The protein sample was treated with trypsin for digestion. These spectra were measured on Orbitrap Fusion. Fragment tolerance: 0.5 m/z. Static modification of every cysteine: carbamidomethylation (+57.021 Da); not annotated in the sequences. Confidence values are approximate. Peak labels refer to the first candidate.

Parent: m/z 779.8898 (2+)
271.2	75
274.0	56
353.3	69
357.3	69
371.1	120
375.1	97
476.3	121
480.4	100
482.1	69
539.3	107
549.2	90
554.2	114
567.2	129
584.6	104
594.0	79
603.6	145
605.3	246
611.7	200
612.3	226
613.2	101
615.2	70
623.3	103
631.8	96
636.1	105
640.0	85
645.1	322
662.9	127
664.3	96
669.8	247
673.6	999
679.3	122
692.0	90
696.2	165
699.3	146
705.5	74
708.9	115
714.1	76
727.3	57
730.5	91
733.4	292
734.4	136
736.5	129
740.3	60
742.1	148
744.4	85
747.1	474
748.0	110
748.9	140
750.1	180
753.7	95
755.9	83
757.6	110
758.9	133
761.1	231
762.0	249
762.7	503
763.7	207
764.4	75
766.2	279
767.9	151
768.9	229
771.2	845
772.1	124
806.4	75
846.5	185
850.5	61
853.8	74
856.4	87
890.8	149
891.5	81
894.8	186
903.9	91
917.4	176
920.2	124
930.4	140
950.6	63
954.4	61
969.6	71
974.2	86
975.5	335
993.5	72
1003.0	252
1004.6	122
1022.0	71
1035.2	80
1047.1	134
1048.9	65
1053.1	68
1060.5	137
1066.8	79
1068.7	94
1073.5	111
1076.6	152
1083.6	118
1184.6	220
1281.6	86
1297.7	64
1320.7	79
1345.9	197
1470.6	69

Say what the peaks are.
271.2: b3 | 357.3: y3-H2O | 375.1: y3 | 476.3: y4 | 567.2: b6-NH3 | 605.3: y5 | 645.1: y11++ | 673.6: y12++ | 730.5: y13++ | 733.4: y6 | 734.4: y6 M+1 | 771.2: p-H2O++ | 846.5: y7 | 954.4: b9 | 975.5: y8 | 1076.6: y9 | 1083.6: b10 | 1184.6: b11

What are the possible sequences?
VNGPDTEIQETTVR - almost certain, 99%

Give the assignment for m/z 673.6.
The identity of the m/z 673.6 peak is y12++: the last 12 residues (GPDTEIQETTVR), charge 2+.

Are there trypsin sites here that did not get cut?
The peptide contains none.

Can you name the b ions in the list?
b3, b9, b10 and b11.